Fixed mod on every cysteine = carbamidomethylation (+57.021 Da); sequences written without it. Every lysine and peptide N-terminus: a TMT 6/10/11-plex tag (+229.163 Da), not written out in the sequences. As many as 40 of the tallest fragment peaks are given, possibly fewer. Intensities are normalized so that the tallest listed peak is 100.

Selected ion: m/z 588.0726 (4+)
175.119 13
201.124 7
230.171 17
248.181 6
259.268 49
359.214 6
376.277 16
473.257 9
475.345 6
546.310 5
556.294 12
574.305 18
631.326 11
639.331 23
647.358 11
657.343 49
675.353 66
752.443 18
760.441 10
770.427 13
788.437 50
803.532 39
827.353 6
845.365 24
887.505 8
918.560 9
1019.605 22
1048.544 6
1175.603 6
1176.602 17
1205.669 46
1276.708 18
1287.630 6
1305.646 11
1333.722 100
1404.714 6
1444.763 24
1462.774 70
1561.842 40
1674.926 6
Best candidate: ENTTIVEGAGETDKISAR (confidence 0.99)
Modified residues: only the fixed ones
Elemental formula: C93[13C]8H171N25[15N]2O36
Theoretical neutral mass: 2348.2589 Da
Share of listed intensity explained: 76%
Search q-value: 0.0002
Protein: Chaperonin GroEL (groEL, P28598)
Protein's organism: Bacillus subtilis
Order not fixed by the main ion series: G10-E11, K14-A17
What each peak is: 1333.722 y11 | 1462.774 y12 | 675.353 b4 | 788.437 b5 | 657.343 b4-H2O | 1205.669 y9 | 1561.842 y13 | 803.532 y5 | 1444.763 y12-H2O | 1019.605 y7 | 1276.708 y10 | 574.305 b3 | 230.171 tag ion | 770.427 b5-H2O | 175.119 y1 | 556.294 b3-H2O | 647.358 a4 | 760.441 a5 | 473.257 b2 | 918.560 y6 | 887.505 b6 | 201.124 internal IS | 1674.926 y14 | 359.214 b1 | 546.310 a3

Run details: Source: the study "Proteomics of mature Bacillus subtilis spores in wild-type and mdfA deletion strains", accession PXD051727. In terms of species, the sample is from Bacillus subtilis PY79. Sample conditions: strain: PY79; material: mature spores; extract: high pH reversed-phase peptide fraction; fraction: 2. Digest: trypsin. Instrument used: Orbitrap Fusion.